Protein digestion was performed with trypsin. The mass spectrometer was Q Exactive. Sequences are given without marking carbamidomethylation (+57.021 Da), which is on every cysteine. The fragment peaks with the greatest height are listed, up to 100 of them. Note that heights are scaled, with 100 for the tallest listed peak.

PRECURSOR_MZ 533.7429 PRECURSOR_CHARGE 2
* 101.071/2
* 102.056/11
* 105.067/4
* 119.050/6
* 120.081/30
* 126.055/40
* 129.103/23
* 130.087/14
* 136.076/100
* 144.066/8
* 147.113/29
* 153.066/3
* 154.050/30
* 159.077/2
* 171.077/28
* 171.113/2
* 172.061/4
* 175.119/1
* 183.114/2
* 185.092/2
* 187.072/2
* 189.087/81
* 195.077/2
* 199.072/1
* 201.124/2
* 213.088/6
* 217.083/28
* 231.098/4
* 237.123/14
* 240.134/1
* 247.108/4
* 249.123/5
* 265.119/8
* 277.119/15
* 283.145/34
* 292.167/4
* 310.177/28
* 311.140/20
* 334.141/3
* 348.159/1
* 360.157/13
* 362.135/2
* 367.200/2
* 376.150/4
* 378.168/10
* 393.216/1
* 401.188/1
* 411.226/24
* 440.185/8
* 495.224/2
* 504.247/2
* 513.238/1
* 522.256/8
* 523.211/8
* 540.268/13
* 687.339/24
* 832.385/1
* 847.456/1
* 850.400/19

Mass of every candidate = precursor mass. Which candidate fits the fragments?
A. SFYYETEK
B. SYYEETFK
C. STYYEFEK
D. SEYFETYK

D fits best. Count the b and y ions that match: 2 for A, 1 for B, 2 for C and 7 for D.

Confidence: 99%
Fragment ions: 136.08: Imm-Y, 189.09: a2, 283.15: YF-28 internal, 120.08: Imm-F, 147.11: y1, 217.08: b2, 310.18: y2, 687.34: y5, 411.23: y3, 129.10: y1-18, 311.14: YF internal, 850.40: y6, 277.12: FE internal, 130.09: y1-17, 237.12: TY-28 internal, 540.27: y4, 360.16: FET-18 internal, 102.06: Imm-E, 378.17: FET internal, 265.12: TY internal, 440.19: EYF internal, 522.26: y4-18, 213.09: ET-18 internal, 249.12: FE-28 internal, 247.11: TY-18 internal, 231.10: ET internal, 292.17: y2-18, 362.14: b3-18, 199.07: b2-18, 832.39: y6-18, 393.22: y3-18